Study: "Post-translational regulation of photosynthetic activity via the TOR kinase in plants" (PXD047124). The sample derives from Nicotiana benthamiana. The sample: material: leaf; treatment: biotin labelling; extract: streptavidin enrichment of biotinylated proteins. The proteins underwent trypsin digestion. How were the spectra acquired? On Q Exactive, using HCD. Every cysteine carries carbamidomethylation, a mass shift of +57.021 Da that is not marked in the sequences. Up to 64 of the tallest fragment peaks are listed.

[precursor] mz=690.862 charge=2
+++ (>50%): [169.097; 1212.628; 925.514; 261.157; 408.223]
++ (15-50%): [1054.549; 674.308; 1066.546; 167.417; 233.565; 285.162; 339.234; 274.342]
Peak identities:
169.097 b(2)
261.157 y(2)
408.223 y(3)
925.514 y(8)
1054.549 y(9)
1212.628 y(11)
ID: PASAEGFTVIFNK, 90%
PTMs: none; Molecular formula: C64H97N15O19; Theoretical neutral mass: 1379.7085 Da; Bonds covered: 5 of 12; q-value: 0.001; Neutral mass: 1379.709 Da; Peptide ends: one end was not made by the enzyme; Order taken from the database: P1-A2, S3-A4, G6-I10, N12-K13